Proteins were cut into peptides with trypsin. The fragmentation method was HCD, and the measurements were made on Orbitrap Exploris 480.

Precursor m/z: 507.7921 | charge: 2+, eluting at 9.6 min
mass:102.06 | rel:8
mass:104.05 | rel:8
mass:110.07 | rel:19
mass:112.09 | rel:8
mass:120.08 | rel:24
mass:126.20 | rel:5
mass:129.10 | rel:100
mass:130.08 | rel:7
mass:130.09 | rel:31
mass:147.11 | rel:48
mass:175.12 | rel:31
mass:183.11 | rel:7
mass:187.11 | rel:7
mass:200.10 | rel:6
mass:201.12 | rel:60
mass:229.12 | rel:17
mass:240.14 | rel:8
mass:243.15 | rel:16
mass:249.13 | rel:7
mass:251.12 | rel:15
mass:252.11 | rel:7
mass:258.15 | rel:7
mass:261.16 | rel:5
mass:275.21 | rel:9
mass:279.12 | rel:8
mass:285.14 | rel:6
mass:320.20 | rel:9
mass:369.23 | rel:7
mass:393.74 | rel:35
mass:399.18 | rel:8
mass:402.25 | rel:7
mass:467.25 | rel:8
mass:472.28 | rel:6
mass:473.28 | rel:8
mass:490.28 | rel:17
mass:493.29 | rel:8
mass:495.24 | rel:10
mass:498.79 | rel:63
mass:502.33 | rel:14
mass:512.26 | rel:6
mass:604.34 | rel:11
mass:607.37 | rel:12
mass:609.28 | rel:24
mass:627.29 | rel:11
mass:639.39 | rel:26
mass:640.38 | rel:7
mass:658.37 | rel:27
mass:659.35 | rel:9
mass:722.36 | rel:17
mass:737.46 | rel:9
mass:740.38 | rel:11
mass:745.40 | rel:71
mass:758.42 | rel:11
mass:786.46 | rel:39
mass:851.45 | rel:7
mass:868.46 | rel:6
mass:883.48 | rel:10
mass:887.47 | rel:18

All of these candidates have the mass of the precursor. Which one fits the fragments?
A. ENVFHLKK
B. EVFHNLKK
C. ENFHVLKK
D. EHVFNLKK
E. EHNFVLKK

Answer: B (EVFHNLKK). Ion matches (b and y): 5 for A, 11 for B, 5 for C, 6 for D and 5 for E.

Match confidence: 0.99
Explained peaks: 129.10 = y1-H2O | 498.79 = p-H2O(2+) | 201.12 = a2 | 147.11 = y1 | 786.46 = y6 | 393.74 = y6(2+) | 130.09 = y1-NH3 | 639.39 = y5 | 120.08 = immonium F | 609.28 = b5-H2O | 110.07 = immonium H | 229.12 = b2 | 722.36 = b6-H2O | 502.33 = y4 | 740.38 = b6 | 627.29 = b5 | 495.24 = b4-H2O | 275.21 = y2 | 320.20 = y5(2+) | 493.29 = internal-HNLK | 102.06 = a1 | 399.18 = internal-FHN | 252.11 = internal-HN | 851.45 = b7-NH3 | 868.46 = b7 | 285.14 = internal-FH